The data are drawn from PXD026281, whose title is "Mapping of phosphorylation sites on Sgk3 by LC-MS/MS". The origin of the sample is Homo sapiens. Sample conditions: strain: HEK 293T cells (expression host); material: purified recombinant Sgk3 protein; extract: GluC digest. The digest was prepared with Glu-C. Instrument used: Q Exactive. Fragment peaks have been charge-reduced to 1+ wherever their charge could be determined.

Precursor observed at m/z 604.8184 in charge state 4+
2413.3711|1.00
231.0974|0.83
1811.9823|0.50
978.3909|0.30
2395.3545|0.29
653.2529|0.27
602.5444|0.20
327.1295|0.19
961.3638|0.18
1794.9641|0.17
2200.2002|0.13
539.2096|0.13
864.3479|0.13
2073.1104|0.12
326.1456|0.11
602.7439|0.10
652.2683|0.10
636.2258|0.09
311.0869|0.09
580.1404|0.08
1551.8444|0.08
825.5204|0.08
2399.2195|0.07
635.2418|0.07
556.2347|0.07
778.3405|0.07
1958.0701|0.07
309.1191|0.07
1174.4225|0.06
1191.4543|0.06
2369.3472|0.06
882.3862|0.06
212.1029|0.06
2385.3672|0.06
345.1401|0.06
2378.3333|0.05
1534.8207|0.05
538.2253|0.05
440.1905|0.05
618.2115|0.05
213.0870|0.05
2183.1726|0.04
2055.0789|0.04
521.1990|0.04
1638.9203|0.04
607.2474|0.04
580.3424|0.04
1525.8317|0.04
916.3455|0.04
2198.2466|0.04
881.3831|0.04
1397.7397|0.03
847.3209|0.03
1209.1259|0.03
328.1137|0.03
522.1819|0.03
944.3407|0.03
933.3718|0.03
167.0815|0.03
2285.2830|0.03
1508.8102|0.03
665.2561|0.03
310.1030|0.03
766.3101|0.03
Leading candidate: KLQGKINDEDKQKILDKC(cam)NE (0.60)
Neutral mass: 2415.244 Da
Ions assigned: 665.2561 [y5], 778.3405 [y6], 1397.7397 [b12], 1525.8317 [b13], 1638.9203 [b14], 1508.8102 [b13-NH3]